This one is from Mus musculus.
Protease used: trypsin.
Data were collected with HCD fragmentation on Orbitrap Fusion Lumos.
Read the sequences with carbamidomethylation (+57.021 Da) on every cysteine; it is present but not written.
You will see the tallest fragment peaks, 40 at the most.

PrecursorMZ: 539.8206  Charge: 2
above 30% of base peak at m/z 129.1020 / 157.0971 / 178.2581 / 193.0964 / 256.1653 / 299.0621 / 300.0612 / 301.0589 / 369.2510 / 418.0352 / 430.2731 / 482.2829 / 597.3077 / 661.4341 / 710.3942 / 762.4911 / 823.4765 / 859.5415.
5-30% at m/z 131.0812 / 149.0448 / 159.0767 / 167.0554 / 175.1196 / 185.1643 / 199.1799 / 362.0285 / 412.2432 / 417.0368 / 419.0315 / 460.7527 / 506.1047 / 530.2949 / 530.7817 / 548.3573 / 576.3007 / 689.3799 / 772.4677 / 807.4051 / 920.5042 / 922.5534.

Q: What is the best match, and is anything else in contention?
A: (carb)-LVLLDGIHR
How sure: very likely, 85%

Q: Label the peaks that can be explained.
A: 129.1020 a1 | 157.0971 b1 | 175.1196 y1 | 256.1653 b2 | 369.2510 b3 | 412.2432 y7^2+ | 482.2829 y4 | 597.3077 y5 | 710.3942 y6 | 823.4765 y7 | 922.5534 y8

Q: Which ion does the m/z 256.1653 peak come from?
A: The peak at m/z 256.1653 comes from b2, that is, the first 2 residues (LV), charge 1+.

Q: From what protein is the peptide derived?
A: von Willebrand factor A domain-containing protein 8 (Vwa8, Q8CC88), residues 509 to 517.

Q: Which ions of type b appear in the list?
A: b1, b2 and b3.

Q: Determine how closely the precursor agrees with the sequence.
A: A theoretical m/z of 539.8220 puts the error at -2.6 ppm.